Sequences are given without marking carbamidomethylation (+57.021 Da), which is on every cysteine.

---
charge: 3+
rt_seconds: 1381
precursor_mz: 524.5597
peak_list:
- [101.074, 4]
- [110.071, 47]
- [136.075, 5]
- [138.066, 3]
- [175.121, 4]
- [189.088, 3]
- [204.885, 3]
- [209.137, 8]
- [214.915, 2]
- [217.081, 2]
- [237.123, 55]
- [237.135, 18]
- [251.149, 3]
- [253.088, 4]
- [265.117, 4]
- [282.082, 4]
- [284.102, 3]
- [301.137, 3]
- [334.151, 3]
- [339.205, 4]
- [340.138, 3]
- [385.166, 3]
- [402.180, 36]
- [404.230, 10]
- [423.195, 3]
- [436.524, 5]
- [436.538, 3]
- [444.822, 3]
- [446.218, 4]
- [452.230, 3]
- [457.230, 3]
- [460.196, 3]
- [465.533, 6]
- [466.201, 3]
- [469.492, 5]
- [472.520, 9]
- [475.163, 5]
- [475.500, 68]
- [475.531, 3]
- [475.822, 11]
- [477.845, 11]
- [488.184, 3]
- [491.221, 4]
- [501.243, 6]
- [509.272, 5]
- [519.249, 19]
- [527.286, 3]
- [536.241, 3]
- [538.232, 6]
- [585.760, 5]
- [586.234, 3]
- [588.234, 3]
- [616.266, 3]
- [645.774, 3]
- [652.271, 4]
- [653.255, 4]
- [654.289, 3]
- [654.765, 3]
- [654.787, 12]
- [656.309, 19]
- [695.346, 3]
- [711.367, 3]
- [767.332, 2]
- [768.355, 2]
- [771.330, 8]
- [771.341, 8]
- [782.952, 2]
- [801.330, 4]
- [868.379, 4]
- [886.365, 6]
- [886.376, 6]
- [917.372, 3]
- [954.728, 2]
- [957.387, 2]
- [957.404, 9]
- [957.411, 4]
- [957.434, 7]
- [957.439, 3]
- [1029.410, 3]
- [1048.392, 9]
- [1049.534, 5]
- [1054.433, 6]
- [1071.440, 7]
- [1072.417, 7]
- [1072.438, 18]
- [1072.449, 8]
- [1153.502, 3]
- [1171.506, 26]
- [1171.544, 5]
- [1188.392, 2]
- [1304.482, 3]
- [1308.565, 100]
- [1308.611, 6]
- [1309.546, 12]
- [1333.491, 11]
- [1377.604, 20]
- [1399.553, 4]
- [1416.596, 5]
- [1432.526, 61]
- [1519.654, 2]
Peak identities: 237.123 a2, 110.071 H immonium, 402.180 b3, 656.309 y5, 519.249 y4, 404.230 y3, 771.341 y6, 1072.449 y9 13C, 1071.440 y9, 501.243 b4, 1054.433 y9-NH3, 585.760 y10(2+), 136.075 Y immonium, 175.121 y1, 265.117 b2, 654.289 y11(2+), 616.266 b5, 423.195 internal HVDA, 1153.502 y10-NH3, 645.774 y11-NH3(2+)
Best match: TYHVDANDHDQTR, 99%
PTMs: none; Molecular formula: C64H94N22O25; Calculated monoisotopic mass: 1570.6760 Da; Error: -11.9 ppm; Observed mass: 1570.657 Da; Order taken from the database: T1-Y2, A6-N7, Q11-T12

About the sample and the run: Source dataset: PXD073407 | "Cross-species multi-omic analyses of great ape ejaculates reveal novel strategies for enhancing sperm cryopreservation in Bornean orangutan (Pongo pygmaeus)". The study covers Pan troglodytes and Pongo pygmaeus. Recorded for this sample: material: seminal plasma. The protease used was trypsin. Spectra from Orbitrap Fusion.